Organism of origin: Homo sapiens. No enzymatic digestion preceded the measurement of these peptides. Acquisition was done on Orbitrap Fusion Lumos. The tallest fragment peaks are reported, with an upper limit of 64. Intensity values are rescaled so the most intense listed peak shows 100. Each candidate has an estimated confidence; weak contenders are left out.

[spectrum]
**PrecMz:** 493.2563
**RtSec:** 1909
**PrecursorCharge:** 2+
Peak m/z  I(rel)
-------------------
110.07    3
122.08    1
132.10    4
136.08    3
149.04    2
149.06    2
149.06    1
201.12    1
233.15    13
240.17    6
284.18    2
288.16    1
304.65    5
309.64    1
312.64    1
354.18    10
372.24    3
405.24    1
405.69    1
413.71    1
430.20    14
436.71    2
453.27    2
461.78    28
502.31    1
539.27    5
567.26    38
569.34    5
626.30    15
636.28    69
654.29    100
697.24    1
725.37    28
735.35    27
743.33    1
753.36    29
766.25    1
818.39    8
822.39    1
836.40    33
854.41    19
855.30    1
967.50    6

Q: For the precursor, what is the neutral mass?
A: 984.498 Da [(m/z − 1.00728) × 2].

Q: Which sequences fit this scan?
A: RASDHSVTL (very strong, 99%)

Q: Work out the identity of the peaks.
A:
imm H: 110.07
y1: 132.10
internal VT: 201.12
y2: 233.15
internal SVT: 288.16
b4: 430.20
a5: 539.27
b5: 567.26
a6: 626.30
b6-H2O: 636.28
b6: 654.29
a7: 725.37
b7-H2O: 735.35
b7: 753.36
b8-H2O: 836.40
b8: 854.41

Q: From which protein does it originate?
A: E3 ubiquitin-protein ligase TRIM65 (TRIM65, Q6PJ69), residues 389 to 397.

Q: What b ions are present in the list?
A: b4, b5, b6, b7 and b8.

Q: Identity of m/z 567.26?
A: You are looking at b5 at m/z 567.26, which corresponds to the first 5 residues (RASDH), charge 1+.

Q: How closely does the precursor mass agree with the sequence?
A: Against the calculated m/z of 493.2567, the error is -0.8 ppm.